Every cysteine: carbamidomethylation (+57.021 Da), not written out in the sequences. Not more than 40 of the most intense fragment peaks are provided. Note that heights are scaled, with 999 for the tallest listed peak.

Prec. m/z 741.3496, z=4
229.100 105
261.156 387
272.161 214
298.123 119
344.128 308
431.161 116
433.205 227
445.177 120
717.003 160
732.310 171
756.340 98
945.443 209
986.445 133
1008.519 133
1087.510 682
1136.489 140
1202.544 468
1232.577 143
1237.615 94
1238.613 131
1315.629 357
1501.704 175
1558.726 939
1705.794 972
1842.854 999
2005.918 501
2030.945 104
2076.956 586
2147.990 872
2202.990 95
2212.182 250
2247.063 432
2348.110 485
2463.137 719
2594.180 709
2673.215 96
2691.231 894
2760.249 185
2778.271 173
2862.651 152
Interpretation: LASPMDTVAAYHFGWIDAAGRPSDGDGGK
Match probability: 99%
Mods: none
Theoretical neutral mass: 2961.3716 Da
Precursor error: -0.8 ppm
Matched intensity: 86%
Cleavages seen: 19 of 28
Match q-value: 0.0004
Source protein: (2E,6E)-farnesyl diphosphate synthase (SRIMR7_05800, A0ABY3YV57)
Observed mass: 2961.369 Da
Stretches of unproven order: L1-A2, G20-D24, G25-D26, G27-K29
Peak annotations:
  229.10 int(PM)
  261.16 y3
  272.16 b3
  344.13 int(PMD)
  431.16 int(SPMD)
  433.21 y5
  445.18 int(PMDT)
  945.44 y10
  1087.51 y12
  1202.54 y13
  1315.63 y14
  1501.70 y15
  1558.73 y16
  1705.79 y17
  1842.85 y18
  2005.92 y19
  2076.96 y20
  2147.99 y21
  2247.06 y22
  2348.11 y23
  2463.14 y24
  2594.18 y25
  2673.22 y26-18
  2691.23 y26
  2760.25 y27-18
  2778.27 y27

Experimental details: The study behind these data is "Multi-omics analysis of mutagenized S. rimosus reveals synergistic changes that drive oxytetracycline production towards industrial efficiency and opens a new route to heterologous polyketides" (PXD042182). Sample: Streptomyces rimosus subsp. rimosus. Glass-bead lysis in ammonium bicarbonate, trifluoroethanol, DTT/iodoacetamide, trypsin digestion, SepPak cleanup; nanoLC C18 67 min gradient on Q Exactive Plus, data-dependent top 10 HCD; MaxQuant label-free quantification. Experimental condition: material: cells. Digest: trypsin. Peaks come from MaxQuant's processed lists, in which most multiply charged fragments are given as 1+.